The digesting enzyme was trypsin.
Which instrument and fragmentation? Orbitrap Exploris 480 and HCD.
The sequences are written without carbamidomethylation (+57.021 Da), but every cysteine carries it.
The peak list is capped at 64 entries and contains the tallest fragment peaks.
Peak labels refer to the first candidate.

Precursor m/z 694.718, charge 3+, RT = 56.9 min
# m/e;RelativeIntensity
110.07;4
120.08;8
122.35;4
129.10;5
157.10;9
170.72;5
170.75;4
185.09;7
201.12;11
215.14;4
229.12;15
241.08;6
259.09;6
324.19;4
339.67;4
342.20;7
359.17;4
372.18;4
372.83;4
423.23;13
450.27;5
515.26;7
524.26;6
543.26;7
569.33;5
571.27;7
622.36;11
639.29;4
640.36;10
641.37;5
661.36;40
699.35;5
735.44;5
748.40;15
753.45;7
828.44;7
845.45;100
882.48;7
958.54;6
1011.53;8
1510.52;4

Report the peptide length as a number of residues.
A total of 19 residues.

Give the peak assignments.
[(450.27, "y4"), (661.36, "y6 +PN"), (748.40, "y7 +S"), (845.45, "y8 +P"), (423.23, "y8++"), (958.54, "y9 +L"), (229.12, "b2 +EV"), (342.20, "b3 +L"), (569.33, "b5 +VQ"), (640.36, "b6 +A"), (753.45, "b7 +L"), (882.48, "b8 +E"), (1011.53, "b9 +E"), (129.10, "y1-H2O"), (324.19, "b3-H2O"), (622.36, "b6-H2O"), (735.44, "b7-H2O"), (201.12, "a2"), (157.10, "int(GV)"), (185.09, "int(PS)"), (241.08, "int(EE-H2O)"), (259.09, "int(EE)"), (359.17, "int(PNF)"), (372.18, "int(LEE)"), (515.26, "int(PNFGV)"), (543.26, "int(PSPNF)"), (120.08, "imm F")]

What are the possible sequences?
- EVLVQALEELLPSPNFGVK (confidence 99%)

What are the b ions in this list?
b2, b3, b5, b6, b7, b8 and b9.

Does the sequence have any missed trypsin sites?
Zero.

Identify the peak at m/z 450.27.
Identity of m/z 450.27: y4 - the last 4 residues (FGVK), charge 1+.